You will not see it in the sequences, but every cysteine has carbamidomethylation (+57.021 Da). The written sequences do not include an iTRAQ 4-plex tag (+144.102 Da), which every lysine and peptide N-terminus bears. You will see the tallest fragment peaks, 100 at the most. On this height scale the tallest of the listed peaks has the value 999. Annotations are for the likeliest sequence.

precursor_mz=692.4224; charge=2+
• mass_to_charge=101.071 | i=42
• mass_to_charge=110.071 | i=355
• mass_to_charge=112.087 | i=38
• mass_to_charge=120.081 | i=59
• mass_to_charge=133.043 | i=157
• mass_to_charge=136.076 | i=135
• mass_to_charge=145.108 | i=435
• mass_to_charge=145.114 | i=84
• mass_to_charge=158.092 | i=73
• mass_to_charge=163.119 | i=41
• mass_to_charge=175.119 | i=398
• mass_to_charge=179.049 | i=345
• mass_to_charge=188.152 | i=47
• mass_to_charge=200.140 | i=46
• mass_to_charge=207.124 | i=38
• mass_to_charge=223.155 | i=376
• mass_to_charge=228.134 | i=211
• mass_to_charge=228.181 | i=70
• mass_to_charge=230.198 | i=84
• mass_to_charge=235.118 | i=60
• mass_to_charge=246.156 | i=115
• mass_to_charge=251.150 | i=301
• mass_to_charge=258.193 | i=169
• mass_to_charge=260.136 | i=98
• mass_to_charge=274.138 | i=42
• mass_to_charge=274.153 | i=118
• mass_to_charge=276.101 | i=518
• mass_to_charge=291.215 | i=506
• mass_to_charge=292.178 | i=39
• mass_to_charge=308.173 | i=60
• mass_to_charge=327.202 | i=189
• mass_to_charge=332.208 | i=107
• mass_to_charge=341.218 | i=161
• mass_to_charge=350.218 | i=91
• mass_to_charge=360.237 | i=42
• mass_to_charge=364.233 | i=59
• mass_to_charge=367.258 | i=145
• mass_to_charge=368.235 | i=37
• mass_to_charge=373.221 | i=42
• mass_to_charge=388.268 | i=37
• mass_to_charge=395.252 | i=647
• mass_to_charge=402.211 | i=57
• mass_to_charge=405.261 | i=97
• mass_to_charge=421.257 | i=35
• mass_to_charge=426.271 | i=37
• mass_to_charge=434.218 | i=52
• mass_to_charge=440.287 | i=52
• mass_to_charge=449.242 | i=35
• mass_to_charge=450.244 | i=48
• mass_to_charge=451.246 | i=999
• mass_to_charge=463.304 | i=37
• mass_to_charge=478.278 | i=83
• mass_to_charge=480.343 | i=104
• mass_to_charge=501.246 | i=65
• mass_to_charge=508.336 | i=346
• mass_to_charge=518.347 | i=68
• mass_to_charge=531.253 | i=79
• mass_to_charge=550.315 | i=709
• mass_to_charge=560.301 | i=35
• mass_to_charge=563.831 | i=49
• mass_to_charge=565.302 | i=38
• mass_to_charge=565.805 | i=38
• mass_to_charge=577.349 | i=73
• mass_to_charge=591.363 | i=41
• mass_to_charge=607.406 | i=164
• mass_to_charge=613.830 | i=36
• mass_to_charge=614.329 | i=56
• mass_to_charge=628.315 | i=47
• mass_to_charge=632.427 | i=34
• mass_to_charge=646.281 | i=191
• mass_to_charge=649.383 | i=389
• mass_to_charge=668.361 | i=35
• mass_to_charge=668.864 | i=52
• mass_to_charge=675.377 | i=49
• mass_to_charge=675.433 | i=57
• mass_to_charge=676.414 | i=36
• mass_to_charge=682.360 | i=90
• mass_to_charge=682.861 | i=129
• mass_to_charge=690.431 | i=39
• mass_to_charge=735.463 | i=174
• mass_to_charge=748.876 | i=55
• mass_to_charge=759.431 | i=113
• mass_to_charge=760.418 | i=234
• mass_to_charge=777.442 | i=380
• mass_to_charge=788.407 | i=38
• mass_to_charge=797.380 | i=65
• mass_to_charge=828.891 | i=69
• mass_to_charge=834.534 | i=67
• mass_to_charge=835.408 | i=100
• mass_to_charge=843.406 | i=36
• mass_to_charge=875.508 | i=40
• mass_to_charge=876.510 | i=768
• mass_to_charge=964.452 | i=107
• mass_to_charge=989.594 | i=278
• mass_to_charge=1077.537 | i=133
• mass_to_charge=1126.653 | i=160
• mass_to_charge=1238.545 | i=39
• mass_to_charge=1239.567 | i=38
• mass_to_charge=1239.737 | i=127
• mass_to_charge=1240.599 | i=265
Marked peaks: 291.215 [y1+ +K], 451.246 [y2+ +C], 550.315 [y3+ +V], 649.383 [y4+ +V], 777.442 [y5+ +Q], 876.510 [y6+ +V], 989.594 [y7+ +I], 1126.653 [y8+ +H], 563.831 [y8++], 258.193 [b1+ +L], 395.252 [b2+ +H], 508.336 [b3+ +I], 607.406 [b4+ +V], 735.463 [b5+ +Q], 368.235 [b5++], 834.534 [b6+ +V], 434.218 [y2-NH3+], 760.418 [y5-NH3+], 230.198 [a1+], 367.258 [a2+], 480.343 [a3+], 200.140 [int VQ-CO], 223.155 [int HI-CO], 228.134 [int VQ], 251.150 [int HI], 327.202 [int VQV], 341.218 [int IVQ], 350.218 [int HIV], 426.271 [int VQVV], 440.287 [int IVQV], 478.278 [int HIVQ], 101.071 [immonium Q], 110.071 [immonium H], 133.043 [immonium C(cam)], 145.108 [cleaved tag]
Candidate peptides:
1) LHIVQVVCK - secure, 99%
Elemental formula: C57[13C]6H110N16[15N]2O14S
Calculated mass: 1382.8312 Da
Share of listed intensity explained: 62%
Bond coverage: 8 of 8
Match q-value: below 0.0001
Protein match: Chloride intracellular channel protein 1 (Clic1, Q9Z1Q5)
Organism: Mus musculus
Residues whose order the peaks leave open: none

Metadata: Biological source: Mus musculus. Experimental condition: material: sperm; itraq mix: Cmtm4 knockout and wild type. Proteolysis: trypsin. Instrument for these spectra: Q Exactive.